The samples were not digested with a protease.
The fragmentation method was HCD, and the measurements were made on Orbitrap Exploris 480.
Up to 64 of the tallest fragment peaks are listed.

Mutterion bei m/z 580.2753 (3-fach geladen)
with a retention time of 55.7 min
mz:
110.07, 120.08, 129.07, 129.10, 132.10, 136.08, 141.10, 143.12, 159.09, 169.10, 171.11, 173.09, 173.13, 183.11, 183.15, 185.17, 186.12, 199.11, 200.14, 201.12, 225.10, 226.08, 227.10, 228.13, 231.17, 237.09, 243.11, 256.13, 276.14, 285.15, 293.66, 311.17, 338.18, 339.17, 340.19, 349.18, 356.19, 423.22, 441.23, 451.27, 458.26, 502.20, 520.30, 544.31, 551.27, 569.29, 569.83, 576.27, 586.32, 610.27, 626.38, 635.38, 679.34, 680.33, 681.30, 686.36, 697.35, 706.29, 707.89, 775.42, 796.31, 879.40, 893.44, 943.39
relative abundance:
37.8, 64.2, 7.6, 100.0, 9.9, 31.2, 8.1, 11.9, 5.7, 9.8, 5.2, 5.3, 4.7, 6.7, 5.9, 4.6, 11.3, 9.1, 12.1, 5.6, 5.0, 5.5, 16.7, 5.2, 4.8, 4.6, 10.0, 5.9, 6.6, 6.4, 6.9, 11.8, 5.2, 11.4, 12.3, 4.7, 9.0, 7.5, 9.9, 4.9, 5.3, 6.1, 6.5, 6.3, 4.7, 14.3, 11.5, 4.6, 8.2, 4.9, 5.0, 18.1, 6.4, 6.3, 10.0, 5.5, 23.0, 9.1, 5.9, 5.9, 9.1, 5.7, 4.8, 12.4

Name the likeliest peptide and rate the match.
PELTQQVFDAKNMM[Oxidation]A (strong, 85%); PELTQQVFDAKNM[Oxidation]MA (very weak, 15%)

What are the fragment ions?
237.09 [y2] | 610.27 [y5] | 681.30 [y6] | 943.39 [y8] | 227.10 [b2] | 340.19 [b3] | 441.23 [b4] | 569.29 [b5] | 697.35 [b6] | 686.36 [b12²⁺] | 173.09 [y2-CH4SO] | 879.40 [y8-CH4SO] | 423.22 [b4-H2O] | 551.27 [b5-H2O] | 679.34 [b6-H2O] | 680.33 [b6-NH3] | 199.11 [a2] | 356.19 [int(QQV)] | 120.08 [F immonium]

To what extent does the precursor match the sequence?
Using the theoretical m/z of 580.2761, one obtains an error of -1.4 ppm.